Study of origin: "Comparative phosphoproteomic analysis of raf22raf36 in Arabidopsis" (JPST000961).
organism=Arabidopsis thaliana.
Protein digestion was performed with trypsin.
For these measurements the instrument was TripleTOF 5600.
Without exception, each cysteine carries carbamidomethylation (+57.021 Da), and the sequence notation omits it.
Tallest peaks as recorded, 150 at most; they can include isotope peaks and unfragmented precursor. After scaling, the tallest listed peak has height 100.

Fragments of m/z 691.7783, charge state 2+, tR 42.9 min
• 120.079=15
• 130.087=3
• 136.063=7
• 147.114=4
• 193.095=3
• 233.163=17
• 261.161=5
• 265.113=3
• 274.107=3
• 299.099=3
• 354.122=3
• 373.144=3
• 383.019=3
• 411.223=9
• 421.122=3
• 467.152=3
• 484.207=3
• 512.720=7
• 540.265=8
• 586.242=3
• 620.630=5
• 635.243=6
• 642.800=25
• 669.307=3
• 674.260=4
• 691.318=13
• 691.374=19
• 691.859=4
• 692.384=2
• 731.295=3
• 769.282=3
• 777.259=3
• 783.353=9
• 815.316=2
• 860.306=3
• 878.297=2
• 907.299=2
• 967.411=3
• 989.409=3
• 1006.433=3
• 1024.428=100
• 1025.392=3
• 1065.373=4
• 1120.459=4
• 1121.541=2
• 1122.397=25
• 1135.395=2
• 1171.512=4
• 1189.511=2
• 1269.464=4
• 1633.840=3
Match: LFGS[+79.9663]DNEEYTK
Probability correct: 99%
Chemical formula: C57H84N13O25P
Calculated mass: 1381.5439 Da
Mass error: -1.3 ppm
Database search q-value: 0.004
Residues whose order the peaks leave open: S4-D5
Fragment annotation: 147.114 y1; 411.223 y3; 540.265 y4; 669.307 y5; 783.353 y6; 1065.373 y8; 1122.397 y9; 1269.464 y10; 261.161 b2; 1135.395 b9; 130.087 y1-17; 484.207 y8-98^2; 1024.428 y9-98; 586.242 y10-98^2; 233.163 a2; 120.079 immonium F